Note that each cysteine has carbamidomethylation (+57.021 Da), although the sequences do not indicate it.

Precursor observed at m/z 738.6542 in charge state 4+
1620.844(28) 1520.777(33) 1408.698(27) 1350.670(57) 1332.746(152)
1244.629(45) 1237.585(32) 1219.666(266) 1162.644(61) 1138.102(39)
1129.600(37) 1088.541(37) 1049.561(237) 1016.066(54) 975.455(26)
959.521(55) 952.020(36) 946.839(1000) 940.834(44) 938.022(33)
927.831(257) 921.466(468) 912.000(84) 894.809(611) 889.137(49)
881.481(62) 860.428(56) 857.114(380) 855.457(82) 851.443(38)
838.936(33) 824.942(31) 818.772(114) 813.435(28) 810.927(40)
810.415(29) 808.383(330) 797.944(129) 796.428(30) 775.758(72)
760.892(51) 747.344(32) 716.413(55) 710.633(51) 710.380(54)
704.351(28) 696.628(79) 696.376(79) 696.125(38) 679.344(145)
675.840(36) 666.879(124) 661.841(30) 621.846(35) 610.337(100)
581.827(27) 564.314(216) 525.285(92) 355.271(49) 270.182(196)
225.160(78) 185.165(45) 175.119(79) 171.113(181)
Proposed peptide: IGVLDESRMKLDYVLGLKIEDFLER (99%)
PTMs: none; Molecular formula: C133H219N33O40S; Monoisotopic mass: 2950.5838 Da; Precursor error: +1.3 ppm; Bond coverage: 19 of 24; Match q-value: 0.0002; Source protein: Small ribosomal subunit protein uS4 (RpS9, P55935); Residues: 85-109; Species: Drosophila melanogaster; Precursor neutral mass: 2950.588 Da
Labelled peaks: 175.119 -> y1, 564.314 -> y4, 679.344 -> y5, 808.383 -> y6, 921.466 -> y7, 1049.561 -> y8, 525.285 -> y8++, 1162.644 -> y9, 581.827 -> y9++, 1219.666 -> y10, 610.337 -> y10++, 1332.746 -> y11, 666.879 -> y11++, 716.413 -> y12++, 797.944 -> y13++, 855.457 -> y14++, 912.000 -> y15++, 775.758 -> y19+++, 818.772 -> y20+++, 857.114 -> y21+++, 894.809 -> y22+++, 927.831 -> y23+++, 696.125 -> y23++++, 946.839 -> y24+++, 710.380 -> y24++++, 171.113 -> b2, 270.182 -> b3, 1129.600 -> b10, 621.846 -> b11++, 1520.777 -> b13, 760.892 -> b13++, 952.020 -> b17++, 1016.066 -> b18++, 355.271 -> int LKI, 696.376 -> y23++++ isotope, 696.628 -> y23++++ 2nd isotope, 710.633 -> y24++++ isotope

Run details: The sample comes from Drosophila melanogaster. The sample: material: ovary; extract: streptavidin-enriched biotinylated peptides. Protein cleavage by trypsin. Fragmentation was carried out by HCD, with Orbitrap Eclipse as the instrument.